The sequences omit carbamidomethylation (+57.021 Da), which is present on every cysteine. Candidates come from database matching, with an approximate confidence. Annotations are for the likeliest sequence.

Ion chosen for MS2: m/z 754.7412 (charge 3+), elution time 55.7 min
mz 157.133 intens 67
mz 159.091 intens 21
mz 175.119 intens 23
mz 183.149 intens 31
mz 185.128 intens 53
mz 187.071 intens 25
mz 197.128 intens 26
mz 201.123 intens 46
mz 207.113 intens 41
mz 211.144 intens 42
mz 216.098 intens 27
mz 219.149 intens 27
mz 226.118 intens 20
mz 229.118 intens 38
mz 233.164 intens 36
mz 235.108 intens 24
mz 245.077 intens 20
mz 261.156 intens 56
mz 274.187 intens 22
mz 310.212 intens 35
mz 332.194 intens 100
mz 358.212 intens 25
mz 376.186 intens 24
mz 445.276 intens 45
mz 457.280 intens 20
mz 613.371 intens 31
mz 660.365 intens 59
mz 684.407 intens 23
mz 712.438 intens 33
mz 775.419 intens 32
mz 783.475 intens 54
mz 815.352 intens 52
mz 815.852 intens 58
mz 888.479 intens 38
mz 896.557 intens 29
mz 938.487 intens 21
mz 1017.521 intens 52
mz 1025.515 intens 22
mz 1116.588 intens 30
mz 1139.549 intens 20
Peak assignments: 261.156 is y2; 660.365 is y6; 888.479 is y8; 1017.521 is y9; 1116.588 is y10; 185.128 is b2; 332.194 is b3; 445.276 is b4; 157.133 is a2; 358.212 is internal PLF; 376.186 is internal FID; 457.280 is internal PLFV
Rank 1: AIFIDAASPLFVEDISQIANK
Probability: 0.90
PTMs: none
Molecular formula: C104H164N24O32
Calculated mass: 2261.1943 Da
Backbone bonds with an ion: 8 of 20
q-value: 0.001
Protein: CobW/HypB/UreG nucleotide-binding domain-containing protein (COPRO5265_1089, B5Y9F3)
Residues: 292-312
Observed mass: 2261.202 Da
Termini: one end was not made by the enzyme

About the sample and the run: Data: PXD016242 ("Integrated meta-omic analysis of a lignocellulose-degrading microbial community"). Recorded for this sample: organism: SEM1b microbial consortium (Ruminiclostridium thermocellum, Coprothermobacter proteolyticus, Methanothermobacter thermautotrophicus and others); material: cells from culture; medium: spruce cellulose medium; time: 18 h. Cleaved with trypsin. Fragmentation by HCD; spectra measured on Q Exactive.